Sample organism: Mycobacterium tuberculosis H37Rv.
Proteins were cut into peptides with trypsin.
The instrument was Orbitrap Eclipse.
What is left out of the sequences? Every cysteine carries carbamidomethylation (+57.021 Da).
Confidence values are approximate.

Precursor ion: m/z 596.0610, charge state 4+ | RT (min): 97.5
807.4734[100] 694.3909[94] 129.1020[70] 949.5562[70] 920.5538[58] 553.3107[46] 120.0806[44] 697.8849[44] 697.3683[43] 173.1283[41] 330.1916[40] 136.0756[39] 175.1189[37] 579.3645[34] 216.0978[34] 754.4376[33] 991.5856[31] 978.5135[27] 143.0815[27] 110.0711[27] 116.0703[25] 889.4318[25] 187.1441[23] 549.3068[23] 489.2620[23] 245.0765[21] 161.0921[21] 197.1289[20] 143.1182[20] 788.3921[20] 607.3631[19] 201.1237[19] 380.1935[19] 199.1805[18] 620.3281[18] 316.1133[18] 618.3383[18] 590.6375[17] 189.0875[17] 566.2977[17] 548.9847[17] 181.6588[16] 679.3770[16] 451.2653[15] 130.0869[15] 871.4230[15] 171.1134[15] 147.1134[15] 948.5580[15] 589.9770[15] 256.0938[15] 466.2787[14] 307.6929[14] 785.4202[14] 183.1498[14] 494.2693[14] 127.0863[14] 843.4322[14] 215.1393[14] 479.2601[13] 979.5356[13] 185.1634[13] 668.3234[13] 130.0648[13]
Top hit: STLEKDNTVGTDEALLDIYRK
Match confidence: 99%
Modifications: none
Formula: C102H169N27O38
Theoretical neutral mass: 2380.2122 Da
Share of listed intensity explained: 38%
Cleavages seen: 12 of 20
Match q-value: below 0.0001
Protein match: DNA-directed RNA polymerase subunit beta (rpoB, P9WGY9)
Species: Mycobacterium tuberculosis
Neutral mass: 2380.215 Da
Residues the ladder does not order: S1-T2, L3-N7, G10-T11, D12-E13, Y19-R20
Ions assigned:
- y6, 807.4734
- y5, 694.3909
- y1-H2O, 129.1020
- y7, 920.5538
- y12++, 697.3683
- imm. Y, 136.0756
- y4, 579.3645
- y8, 991.5856
- b8, 889.4318
- a2, 161.0921
- b7, 788.3921
- int DEA, 316.1133
- y10++, 618.3383
- b2, 189.0875
- y1-NH3, 130.0869
- b8-H2O, 871.4230
- y1, 147.1134
- y3, 466.2787